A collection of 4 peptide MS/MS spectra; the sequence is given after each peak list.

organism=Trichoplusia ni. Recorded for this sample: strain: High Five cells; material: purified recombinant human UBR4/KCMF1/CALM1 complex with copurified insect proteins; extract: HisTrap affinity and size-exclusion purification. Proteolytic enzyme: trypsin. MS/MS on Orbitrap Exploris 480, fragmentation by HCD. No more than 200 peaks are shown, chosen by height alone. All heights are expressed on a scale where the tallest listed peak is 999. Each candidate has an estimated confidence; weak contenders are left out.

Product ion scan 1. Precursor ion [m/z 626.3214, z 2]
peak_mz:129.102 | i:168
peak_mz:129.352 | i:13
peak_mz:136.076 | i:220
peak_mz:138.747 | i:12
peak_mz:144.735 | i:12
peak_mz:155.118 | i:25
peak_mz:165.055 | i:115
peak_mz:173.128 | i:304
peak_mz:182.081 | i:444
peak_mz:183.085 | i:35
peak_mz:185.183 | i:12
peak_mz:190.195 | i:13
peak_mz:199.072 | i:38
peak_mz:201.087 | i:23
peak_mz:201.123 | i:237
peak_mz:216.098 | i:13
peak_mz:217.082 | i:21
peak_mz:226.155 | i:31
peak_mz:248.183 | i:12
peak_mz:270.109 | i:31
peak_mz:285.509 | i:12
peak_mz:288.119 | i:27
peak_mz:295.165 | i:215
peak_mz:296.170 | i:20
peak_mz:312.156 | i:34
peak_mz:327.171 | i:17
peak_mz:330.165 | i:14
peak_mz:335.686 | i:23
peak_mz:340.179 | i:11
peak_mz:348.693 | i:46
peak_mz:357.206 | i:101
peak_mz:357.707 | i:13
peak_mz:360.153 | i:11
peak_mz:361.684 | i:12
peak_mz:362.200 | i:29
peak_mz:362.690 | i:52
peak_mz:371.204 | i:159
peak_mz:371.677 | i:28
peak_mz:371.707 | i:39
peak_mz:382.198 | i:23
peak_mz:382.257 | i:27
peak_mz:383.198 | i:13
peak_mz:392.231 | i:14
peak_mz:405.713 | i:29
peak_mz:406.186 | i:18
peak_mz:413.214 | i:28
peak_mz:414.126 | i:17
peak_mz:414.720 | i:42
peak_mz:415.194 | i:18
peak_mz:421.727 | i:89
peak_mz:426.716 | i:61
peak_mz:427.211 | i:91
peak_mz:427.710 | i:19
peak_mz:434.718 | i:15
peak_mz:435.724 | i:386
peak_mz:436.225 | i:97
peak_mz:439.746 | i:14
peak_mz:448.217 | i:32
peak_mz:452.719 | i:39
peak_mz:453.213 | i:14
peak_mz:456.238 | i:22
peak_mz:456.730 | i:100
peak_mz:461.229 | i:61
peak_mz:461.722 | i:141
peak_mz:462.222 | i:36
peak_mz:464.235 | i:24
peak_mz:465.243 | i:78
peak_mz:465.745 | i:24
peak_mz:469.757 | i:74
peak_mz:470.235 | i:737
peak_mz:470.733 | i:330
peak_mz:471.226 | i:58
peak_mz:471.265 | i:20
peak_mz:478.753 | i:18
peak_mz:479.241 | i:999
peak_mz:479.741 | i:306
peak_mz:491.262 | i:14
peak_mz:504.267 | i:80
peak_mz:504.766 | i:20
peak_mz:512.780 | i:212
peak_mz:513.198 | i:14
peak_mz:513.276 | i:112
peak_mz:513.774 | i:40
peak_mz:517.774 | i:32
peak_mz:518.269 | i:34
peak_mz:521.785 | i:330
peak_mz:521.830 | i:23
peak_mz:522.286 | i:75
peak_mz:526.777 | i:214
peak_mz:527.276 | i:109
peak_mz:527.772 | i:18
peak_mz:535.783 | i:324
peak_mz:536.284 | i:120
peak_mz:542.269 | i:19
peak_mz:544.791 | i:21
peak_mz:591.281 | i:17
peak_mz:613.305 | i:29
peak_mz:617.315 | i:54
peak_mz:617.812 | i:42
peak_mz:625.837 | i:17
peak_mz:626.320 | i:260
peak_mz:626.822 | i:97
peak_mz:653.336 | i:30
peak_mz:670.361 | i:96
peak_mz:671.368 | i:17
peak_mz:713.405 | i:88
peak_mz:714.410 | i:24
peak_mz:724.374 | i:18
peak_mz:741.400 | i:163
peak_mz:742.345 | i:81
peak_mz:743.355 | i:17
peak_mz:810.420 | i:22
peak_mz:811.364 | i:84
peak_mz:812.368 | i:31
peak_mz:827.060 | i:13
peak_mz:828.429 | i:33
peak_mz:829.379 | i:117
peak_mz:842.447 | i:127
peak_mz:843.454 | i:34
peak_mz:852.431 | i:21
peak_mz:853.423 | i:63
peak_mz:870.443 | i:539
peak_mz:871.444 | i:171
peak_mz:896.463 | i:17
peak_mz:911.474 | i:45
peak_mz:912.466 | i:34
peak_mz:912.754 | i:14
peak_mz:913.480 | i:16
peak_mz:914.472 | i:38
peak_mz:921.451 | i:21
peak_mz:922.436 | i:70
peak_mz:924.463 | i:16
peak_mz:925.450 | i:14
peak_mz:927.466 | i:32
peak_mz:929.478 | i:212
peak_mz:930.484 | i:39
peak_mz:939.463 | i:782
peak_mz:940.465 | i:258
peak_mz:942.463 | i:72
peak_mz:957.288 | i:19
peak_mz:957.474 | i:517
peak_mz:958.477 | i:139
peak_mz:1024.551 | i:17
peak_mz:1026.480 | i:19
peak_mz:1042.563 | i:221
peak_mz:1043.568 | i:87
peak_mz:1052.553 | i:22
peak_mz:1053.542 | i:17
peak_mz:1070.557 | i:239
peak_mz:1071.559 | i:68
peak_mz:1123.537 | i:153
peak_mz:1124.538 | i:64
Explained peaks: y1 +Y = 182.081 | y2 +L = 295.165 | y3 +S = 382.198 | y9 = 1026.480 | y10 +P = 1123.537 | b2 +KP = 226.155 | b3 +R = 382.257 | b6 +SSN = 670.361 | b6++ = 335.686 | b7 +A = 741.400 | b7++ = 371.204 | b8 +E = 870.443 | b8++ = 435.724 | b9 +S = 957.474 | b9++ = 479.241 | b10 +L = 1070.557 | b10++ = 535.783 | b6-NH3 = 653.336 | b6-NH3++ = 327.171 | b7-NH3 = 724.374 | b7-H2O++ = 362.200 | b7-NH3++ = 362.690 | b8-H2O = 852.431 | b8-NH3 = 853.423 | b8-H2O++ = 426.716 | b8-NH3++ = 427.211 | b9-H2O = 939.463 | b9-H2O++ = 470.235 | b10-H2O = 1052.553 | b10-H2O++ = 526.777 | a7 = 713.405 | a8 = 842.447 | a9 = 929.478 | a10 = 1042.563 | parent-H2O++ = 617.315 | parent++ = 626.320 | int SL-CO = 173.128 | int ES-H2O = 199.072 | int AE = 201.087 | int SL = 201.123 | int ES = 217.082 | int AES-H2O = 270.109 | int AES = 288.119 | int ESL-H2O = 312.156 | int ESL = 330.165 | int SSNA = 360.153 | int PRSSN = 542.269 | int PRSSNA = 613.305 | immonium Y = 136.076 | y1 isotope = 183.085 | y2 isotope = 296.170 | b7++ isotope = 371.707 | b8-NH3++ isotope = 427.710 | b8++ isotope = 436.225 | b9-H2O++ isotope = 470.733 | b9++ isotope = 479.741 | b10-H2O++ isotope = 527.276 | b10-H2O++ 2nd isotope = 527.772 | b10++ isotope = 536.284 | parent-H2O++ isotope = 617.812 | parent++ isotope = 626.822 | b6 isotope = 671.368 | a7 isotope = 714.410 | a8 isotope = 843.454 | b8 isotope = 871.444 | a9 isotope = 930.484 | b9-H2O isotope = 940.465 | b9 isotope = 958.477 | a10 isotope = 1043.568 | b10 isotope = 1071.559 | y10 isotope = 1124.538
Peptide call: KPRSSNAESLY
Confidence in the match: 99%
Bond coverage: 8 of 10

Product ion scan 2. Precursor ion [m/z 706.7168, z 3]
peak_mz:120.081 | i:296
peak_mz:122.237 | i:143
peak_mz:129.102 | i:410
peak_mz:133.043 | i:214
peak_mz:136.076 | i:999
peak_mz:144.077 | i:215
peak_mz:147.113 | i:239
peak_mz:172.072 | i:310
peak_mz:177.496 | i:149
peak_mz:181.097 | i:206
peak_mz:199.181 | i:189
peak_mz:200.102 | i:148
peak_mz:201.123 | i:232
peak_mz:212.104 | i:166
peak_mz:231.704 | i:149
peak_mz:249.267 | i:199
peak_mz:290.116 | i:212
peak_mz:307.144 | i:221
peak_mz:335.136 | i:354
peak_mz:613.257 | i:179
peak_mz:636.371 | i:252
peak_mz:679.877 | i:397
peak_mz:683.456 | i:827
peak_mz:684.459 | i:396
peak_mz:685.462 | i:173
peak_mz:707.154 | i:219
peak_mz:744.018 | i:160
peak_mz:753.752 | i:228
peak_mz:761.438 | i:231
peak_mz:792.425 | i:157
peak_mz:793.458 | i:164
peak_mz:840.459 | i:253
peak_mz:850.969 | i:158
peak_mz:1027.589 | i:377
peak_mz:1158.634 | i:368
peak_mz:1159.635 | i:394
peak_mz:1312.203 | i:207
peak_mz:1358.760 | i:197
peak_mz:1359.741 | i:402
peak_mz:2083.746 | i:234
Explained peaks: y1 +K = 147.113 | y6 = 683.456 | y9 +QTD = 1027.589 | y10 +M = 1158.634 | y11++ +I = 636.371 | y12 +S = 1358.760 | y12++ = 679.877 | b2 +NG = 172.072 | b3 +Y = 335.136 | y1-H2O = 129.102 | y2-NH3 = 201.123 | a2 = 144.077 | a3 = 307.144 | int QA = 200.102 | immonium Y = 136.076 | y6 isotope = 684.459 | y6 2nd isotope = 685.462 | y10 isotope = 1159.635
Peptide call: NGYQALISIMQTDPLVRAK
Confidence in the match: 90%
Bond coverage: 8 of 18

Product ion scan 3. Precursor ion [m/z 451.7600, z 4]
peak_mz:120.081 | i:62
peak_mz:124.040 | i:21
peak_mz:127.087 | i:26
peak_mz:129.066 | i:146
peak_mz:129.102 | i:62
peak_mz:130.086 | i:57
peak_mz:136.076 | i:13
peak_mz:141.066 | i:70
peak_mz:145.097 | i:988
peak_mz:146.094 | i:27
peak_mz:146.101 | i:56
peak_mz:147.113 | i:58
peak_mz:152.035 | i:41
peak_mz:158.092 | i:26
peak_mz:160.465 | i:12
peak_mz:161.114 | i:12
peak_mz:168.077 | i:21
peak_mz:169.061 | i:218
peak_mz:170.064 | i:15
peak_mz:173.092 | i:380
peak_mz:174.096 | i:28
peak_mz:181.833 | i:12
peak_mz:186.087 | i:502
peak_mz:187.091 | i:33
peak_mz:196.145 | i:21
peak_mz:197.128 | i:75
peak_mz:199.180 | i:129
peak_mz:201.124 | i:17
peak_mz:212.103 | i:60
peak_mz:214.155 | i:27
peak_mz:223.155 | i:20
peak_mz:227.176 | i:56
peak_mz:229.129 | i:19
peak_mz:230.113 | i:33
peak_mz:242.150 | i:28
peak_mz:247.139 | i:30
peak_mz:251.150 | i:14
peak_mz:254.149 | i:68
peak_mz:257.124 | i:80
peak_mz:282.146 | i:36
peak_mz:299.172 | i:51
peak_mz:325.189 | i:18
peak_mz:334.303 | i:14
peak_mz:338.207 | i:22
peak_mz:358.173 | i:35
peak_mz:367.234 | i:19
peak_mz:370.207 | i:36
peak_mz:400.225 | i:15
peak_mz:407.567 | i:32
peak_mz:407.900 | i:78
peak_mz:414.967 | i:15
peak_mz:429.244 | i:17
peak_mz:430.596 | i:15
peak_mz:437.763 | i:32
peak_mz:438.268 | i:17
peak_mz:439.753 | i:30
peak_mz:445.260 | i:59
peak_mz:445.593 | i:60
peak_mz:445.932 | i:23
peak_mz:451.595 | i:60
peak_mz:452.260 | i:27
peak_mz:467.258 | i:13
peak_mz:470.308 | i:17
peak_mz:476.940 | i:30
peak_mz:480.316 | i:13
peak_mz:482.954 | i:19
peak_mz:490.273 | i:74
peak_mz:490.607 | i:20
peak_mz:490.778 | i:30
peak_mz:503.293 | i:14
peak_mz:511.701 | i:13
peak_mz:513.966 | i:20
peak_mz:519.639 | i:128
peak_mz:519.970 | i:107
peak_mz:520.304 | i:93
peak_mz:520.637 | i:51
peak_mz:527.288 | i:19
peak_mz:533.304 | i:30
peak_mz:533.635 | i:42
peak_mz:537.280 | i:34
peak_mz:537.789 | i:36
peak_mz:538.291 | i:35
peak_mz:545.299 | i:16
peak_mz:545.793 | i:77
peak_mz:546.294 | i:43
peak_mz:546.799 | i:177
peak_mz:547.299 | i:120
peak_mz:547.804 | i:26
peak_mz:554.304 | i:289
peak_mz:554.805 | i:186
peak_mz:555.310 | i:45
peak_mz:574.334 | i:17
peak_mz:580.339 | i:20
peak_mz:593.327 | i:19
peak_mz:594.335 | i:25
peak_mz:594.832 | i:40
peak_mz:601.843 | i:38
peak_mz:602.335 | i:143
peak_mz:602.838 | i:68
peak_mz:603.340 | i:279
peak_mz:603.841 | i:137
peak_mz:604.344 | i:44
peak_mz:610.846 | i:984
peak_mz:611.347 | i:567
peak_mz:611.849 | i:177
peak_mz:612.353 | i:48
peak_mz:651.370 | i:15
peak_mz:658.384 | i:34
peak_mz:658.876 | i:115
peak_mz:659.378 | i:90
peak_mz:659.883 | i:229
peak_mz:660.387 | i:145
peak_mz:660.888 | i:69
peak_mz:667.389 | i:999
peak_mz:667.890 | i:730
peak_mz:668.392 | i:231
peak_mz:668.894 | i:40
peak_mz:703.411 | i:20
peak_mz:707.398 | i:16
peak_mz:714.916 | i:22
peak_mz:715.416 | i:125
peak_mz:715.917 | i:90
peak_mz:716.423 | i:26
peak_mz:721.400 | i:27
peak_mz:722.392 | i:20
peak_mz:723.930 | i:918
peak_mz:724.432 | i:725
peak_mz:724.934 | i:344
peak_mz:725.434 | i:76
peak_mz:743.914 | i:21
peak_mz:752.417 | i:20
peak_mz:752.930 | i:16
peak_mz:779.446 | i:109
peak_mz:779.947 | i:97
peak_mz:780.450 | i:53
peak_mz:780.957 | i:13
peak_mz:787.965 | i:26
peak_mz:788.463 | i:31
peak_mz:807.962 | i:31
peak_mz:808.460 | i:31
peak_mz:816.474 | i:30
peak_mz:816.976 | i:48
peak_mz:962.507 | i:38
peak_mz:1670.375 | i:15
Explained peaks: y1 +K = 147.113 | y6 = 722.392 | y7++ +R = 439.753 | y8++ +T = 490.273 | y9++ +Q = 554.304 | y10++ +L = 610.846 | y10+++ = 407.567 | y11++ +L = 667.389 | y11+++ = 445.260 | y12++ +L = 723.930 | y12+++ = 482.954 | y13++ +Q = 787.965 | y14++ +G = 816.474 | b2 +TA = 173.092 | b3 +G = 230.113 | b4 +Q = 358.173 | y1-H2O = 129.102 | y1-NH3 = 130.086 | y8-NH3 = 962.507 | y9-H2O++ = 545.299 | y9-NH3++ = 545.793 | y10-H2O++ = 601.843 | y10-NH3++ = 602.335 | y11-H2O++ = 658.384 | y11-NH3++ = 658.876 | y12-H2O++ = 714.916 | y12-NH3++ = 715.416 | y13-NH3++ = 779.446 | y14-NH3++ = 807.962 | b3-H2O = 212.103 | b10-NH3++ = 533.304 | a2 = 145.097 | int AG = 129.066 | int GQ-CO = 158.092 | int GQ = 186.087 | int LL-CO = 199.180 | int QL-CO = 214.155 | int LL = 227.176 | int QL = 242.150 | int AGQ = 257.124 | int GQL = 299.172 | int AGQL = 370.207 | immonium F = 120.081 | a2 isotope = 146.101 | b2 isotope = 174.096 | int GQ isotope = 187.091 | y11+++ isotope = 445.593 | y11+++ 2nd isotope = 445.932 | y8++ isotope = 490.778 | y9-NH3++ isotope = 546.294 | y9++ isotope = 554.805 | y9++ 2nd isotope = 555.310 | y10-NH3++ isotope = 602.838 | y10++ isotope = 611.347 | y10++ 2nd isotope = 611.849 | y10++ 3rd isotope = 612.353 | y11-NH3++ isotope = 659.378 | y11++ isotope = 667.890 | y11++ 2nd isotope = 668.392 | y11++ 3rd isotope = 668.894 | y12-NH3++ isotope = 715.917 | y12-NH3++ 2nd isotope = 716.423 | y12++ isotope = 724.432 | y12++ 2nd isotope = 724.934 | y12++ 3rd isotope = 725.434 | y13-NH3++ isotope = 779.947 | y13-NH3++ 2nd isotope = 780.450 | y13-NH3++ 3rd isotope = 780.957 | y13++ isotope = 788.463 | y14-NH3++ isotope = 808.460 | y14++ isotope = 816.976
Peptide call: TAGQLLLQTRGSRFQK
Confidence in the match: 99%
Bond coverage: 10 of 15

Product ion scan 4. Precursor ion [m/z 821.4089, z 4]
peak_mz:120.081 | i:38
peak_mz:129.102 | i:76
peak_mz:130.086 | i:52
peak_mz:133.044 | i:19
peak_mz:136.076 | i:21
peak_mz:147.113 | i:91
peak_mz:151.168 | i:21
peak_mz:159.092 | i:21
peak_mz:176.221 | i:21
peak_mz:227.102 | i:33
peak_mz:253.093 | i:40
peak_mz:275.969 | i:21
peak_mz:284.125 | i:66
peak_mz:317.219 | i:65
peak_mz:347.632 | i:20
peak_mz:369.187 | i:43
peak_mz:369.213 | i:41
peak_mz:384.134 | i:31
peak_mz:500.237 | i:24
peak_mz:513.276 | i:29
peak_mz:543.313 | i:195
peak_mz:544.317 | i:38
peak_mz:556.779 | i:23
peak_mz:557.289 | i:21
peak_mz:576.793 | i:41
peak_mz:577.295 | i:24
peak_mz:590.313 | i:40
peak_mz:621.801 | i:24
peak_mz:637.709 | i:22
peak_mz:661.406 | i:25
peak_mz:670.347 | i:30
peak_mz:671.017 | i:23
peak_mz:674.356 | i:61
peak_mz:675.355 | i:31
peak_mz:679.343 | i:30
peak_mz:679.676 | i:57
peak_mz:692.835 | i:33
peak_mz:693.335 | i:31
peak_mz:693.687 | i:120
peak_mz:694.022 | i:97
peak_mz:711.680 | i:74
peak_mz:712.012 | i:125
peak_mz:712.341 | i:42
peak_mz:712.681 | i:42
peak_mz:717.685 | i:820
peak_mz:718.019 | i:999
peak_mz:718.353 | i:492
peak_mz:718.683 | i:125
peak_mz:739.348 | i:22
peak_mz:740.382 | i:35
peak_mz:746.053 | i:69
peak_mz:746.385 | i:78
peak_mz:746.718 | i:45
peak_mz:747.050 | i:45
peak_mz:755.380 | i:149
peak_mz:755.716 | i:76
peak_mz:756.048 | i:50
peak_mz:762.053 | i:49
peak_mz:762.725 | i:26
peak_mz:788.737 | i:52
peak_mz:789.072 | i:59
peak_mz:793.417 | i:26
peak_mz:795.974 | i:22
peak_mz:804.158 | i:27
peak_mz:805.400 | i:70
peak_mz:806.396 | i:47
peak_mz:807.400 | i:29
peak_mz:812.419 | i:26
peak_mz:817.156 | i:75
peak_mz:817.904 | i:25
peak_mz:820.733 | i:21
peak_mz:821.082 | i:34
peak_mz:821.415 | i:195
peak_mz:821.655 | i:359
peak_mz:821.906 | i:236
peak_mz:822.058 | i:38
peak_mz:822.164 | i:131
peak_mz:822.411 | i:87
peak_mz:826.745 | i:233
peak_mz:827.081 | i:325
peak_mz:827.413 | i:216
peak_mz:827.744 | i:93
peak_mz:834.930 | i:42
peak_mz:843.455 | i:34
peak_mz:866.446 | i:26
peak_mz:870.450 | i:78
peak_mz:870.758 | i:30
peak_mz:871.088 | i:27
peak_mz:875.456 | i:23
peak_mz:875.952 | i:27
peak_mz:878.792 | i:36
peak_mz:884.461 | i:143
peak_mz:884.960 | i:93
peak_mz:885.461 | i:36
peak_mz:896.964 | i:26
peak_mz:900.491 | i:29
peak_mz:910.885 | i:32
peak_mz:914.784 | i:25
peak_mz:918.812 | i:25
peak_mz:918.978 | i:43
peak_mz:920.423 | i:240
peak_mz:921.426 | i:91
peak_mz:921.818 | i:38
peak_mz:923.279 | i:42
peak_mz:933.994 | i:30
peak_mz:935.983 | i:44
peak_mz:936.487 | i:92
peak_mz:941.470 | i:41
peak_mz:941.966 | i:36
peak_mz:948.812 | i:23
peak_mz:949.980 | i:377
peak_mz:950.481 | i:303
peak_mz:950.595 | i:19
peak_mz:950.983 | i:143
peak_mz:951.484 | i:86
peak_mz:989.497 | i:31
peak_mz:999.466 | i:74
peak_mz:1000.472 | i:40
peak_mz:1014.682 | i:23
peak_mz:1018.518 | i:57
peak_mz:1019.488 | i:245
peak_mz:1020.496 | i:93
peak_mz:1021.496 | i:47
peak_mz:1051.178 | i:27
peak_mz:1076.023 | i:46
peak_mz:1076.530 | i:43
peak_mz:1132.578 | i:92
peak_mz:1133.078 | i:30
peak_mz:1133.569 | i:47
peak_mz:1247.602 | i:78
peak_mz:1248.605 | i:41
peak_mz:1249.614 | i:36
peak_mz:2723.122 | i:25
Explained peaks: y1 +K = 147.113 | y3 +GI = 317.219 | y5 +PE = 543.313 | y6 +M = 674.356 | y7 +M = 805.400 | y8 +D = 920.423 | y9 +V = 1019.488 | y10 +I = 1132.578 | y11 +D = 1247.602 | y12++ +H = 692.835 | y20+++ = 762.053 | b4 = 513.276 | b6++ +SH = 369.187 | b8 +FD = 999.466 | b8++ = 500.237 | b9++ +L = 556.779 | b14++ = 834.930 | b15++ +V = 884.461 | b16++ +M = 949.980 | b17++ +H = 1018.518 | b17+++ = 679.343 | b18++ +D = 1076.023 | b18+++ = 717.685 | b19+++ +I = 755.380 | b21+++ +VD = 826.745 | y1-H2O = 129.102 | y1-NH3 = 130.086 | b15-H2O++ = 875.456 | b16-NH3++ = 941.470 | parent-NH3++++ = 817.156 | int PE = 227.102 | int HD = 253.093 | int PEG = 284.125 | int MHD = 384.134 | immonium F = 120.081 | y5 isotope = 544.317 | y6 isotope = 675.355 | b17+++ isotope = 679.676 | y12++ isotope = 693.335 | b18+++ isotope = 718.019 | b18+++ 2nd isotope = 718.353 | b18+++ 3rd isotope = 718.683 | b19+++ isotope = 755.716 | b19+++ 2nd isotope = 756.048 | y7 isotope = 806.396 | y7 2nd isotope = 807.400 | b21+++ isotope = 827.081 | b21+++ 2nd isotope = 827.413 | b21+++ 3rd isotope = 827.744 | b15-H2O++ isotope = 875.952 | b15++ isotope = 884.960 | b15++ 2nd isotope = 885.461 | y8 isotope = 921.426 | b16-NH3++ isotope = 941.966 | b16++ isotope = 950.481 | b16++ 2nd isotope = 950.983 | b16++ 3rd isotope = 951.484 | b8 isotope = 1000.472 | y9 isotope = 1020.496 | y9 2nd isotope = 1021.496 | b18++ isotope = 1076.530 | y11 isotope = 1248.605 | y11 2nd isotope = 1249.614
Peptide call: QRVESHFDLELRASVMHDIVDMMPEGIK
Confidence in the match: 99%
Bond coverage: 16 of 27